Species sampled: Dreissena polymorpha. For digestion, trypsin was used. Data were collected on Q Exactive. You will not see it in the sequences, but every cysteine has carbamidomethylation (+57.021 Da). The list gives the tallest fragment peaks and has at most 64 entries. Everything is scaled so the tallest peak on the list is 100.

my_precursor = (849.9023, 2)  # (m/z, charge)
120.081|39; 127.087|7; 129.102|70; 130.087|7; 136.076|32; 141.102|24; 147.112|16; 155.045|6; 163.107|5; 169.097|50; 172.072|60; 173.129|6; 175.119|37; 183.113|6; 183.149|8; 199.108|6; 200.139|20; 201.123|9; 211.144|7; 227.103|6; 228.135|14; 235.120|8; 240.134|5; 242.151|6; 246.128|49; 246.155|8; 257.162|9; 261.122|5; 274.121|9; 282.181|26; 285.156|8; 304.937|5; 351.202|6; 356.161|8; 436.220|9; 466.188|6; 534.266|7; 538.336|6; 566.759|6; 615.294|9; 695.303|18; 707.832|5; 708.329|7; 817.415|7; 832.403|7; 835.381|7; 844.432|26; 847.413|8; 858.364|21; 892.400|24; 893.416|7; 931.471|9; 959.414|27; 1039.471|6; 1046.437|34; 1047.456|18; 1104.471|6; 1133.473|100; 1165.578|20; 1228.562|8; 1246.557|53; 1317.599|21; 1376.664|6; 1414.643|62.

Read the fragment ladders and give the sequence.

Charge 2+ and m/z 849.9023 put the neutral mass of the precursor at 1697.790 Da.

Here is the y series, read from the C-terminus and starting from water plus a proton (19.018):
y1 175.119: +156.101 = R
y3 466.188: +291.069 = possibly C(+57.02) + M
y5 695.303: +229.115 = possibly Q + T
y6 858.364: +163.061 = Y
y7 959.414: +101.050 = T
y8 1046.437: +87.023 = S
y9 1133.473: +87.036 = S
y10 1246.557: +113.084 = L/I
y11 1317.599: +71.042 = A
y12 1414.643: +97.044 = P
Step from the final y ion to the whole peptide (MH+): 284.15 = possibly Q + R

Start at 1.007 (a proton) and follow the b series from the N-terminus:
b2 172.072: +171.065 = possibly G + N
b3 285.156: +113.084 = L/I

Sequence with mass gaps: [171.065 Da]LPALSSTY[229.115 Da][291.069 Da]R. L = Leu or Ile.

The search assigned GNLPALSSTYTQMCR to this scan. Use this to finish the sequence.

- GN: calculated 171.064, observed 171.065
- TQ: calculated 229.106, observed 229.115
- MC[Carbamidomethyl]: calculated 291.071, observed 291.069
The whole peptide comes to 1697.787 Da, against 1697.790 measured.

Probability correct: 99%
Peak assignments: y9 at 1133.473; y12 at 1414.643; b2 at 172.072; y10 at 1246.557; internal PA at 169.097; y1 at 175.119; y8 at 1046.437; imm Y at 136.076; y7 at 959.414; internal LPA at 282.181; internal PA-CO at 141.102; y6 at 858.364; y11 at 1317.599; internal NL-CO at 200.139; y5 at 695.303; internal NL at 228.135; internal LS at 201.123; b5-NH3 at 436.220; a3 at 257.162; internal LP-CO at 183.149; y10-H2O at 1228.562; b3 at 285.156; internal LP at 211.144; y12²⁺ M+1 at 708.329; internal LS-H2O at 183.113; y3 at 466.188; internal LS-CO at 173.129; b2-NH3 at 155.045; y12²⁺ at 707.832